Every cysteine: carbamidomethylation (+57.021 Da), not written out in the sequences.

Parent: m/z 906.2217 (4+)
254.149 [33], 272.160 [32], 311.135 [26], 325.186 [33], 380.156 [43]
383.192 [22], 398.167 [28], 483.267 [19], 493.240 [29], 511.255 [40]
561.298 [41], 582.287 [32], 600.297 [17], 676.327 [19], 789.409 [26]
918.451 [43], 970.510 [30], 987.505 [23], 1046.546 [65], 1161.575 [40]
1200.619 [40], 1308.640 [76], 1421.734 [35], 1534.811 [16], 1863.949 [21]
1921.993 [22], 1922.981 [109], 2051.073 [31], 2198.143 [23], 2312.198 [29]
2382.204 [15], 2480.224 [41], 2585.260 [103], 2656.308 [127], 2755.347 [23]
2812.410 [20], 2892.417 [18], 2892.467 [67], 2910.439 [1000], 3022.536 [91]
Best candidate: EAQSLAIPGVAWSNFKPQYLIFDKELDEVSAR
Match confidence: 99%
Modifications: none; Chemical formula: C166H253N41O50; Theoretical neutral mass: 3620.8515 Da; Matched intensity: 44%; Backbone bonds with an ion: 16 of 31; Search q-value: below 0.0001; Source protein: GB1/RHD3-type G domain-containing protein (SEY1, A0A8S8ZF01); Protein positions: 463-494; Observed mass: 3620.858 Da; Order not fixed by the main ion series: E1-A6, I7-P8, G9-V10, A11-S13, P17-Y19, E28-R32
Fragment assignments:
254.149 int PGV
272.160 int SLA
311.135 b3-18
325.186 int PGVA
398.167 b4-18
511.255 b5-18
561.298 y5
582.287 b6-18
600.297 b6
676.327 y6
789.409 y7
918.451 y8
1046.546 y9
1161.575 y10
1308.640 y11
1421.734 y12
1534.811 y13
1922.981 y16
2051.073 y17
2198.143 y18
2312.198 y19
2382.204 y20-17
2656.308 y22
2812.410 y24
2892.467 y25-17
3022.536 y26

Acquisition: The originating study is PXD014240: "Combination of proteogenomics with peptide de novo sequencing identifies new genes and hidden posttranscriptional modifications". This sample is of Sordaria macrospora origin. The sample: strain: R19027 (wild type); genotype: wild type; genome: PRJNA391581; material: mycelium; time: 7 days; medium: BMM liquid medium; method: trypsin digestion, pH 8. Proteins were subjected to digestion with trypsin.